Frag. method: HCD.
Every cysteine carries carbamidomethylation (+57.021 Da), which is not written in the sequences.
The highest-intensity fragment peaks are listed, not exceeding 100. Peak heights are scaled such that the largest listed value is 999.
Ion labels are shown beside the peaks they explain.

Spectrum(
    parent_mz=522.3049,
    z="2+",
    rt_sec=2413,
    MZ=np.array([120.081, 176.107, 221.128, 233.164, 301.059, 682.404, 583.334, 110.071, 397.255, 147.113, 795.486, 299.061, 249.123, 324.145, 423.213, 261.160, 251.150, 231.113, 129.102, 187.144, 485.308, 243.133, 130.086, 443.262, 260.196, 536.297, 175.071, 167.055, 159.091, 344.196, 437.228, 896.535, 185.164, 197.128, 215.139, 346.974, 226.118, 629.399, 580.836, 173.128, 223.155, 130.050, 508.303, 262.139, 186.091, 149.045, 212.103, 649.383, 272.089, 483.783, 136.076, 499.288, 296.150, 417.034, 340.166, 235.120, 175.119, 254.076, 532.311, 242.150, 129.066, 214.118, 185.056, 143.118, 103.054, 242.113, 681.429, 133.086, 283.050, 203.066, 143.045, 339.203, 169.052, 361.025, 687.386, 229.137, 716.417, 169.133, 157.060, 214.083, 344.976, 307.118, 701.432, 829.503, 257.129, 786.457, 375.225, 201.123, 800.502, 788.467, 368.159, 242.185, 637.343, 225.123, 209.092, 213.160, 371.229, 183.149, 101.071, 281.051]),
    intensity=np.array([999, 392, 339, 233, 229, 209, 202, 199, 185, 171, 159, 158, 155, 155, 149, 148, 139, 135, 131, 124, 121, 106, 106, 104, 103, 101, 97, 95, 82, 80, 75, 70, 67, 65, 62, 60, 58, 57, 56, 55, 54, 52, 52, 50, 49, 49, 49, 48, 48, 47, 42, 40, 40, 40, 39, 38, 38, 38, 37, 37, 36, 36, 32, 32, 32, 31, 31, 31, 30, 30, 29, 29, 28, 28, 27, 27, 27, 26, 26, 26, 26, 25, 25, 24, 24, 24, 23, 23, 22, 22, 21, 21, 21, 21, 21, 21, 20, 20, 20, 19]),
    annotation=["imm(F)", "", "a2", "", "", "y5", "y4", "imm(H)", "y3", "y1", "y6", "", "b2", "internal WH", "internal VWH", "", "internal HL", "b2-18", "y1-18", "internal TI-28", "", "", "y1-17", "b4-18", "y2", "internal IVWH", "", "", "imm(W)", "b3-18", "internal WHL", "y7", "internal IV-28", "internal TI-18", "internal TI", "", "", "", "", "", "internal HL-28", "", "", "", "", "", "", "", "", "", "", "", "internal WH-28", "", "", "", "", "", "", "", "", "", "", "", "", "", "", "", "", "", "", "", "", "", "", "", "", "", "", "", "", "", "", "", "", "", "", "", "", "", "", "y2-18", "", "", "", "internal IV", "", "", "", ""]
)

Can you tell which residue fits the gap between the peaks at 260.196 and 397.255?
Delta = 137.059; match: histidine (H) (residue mass 137.059).

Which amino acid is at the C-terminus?
Residue: lysine (K).

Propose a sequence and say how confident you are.
  FTIVWHLK, high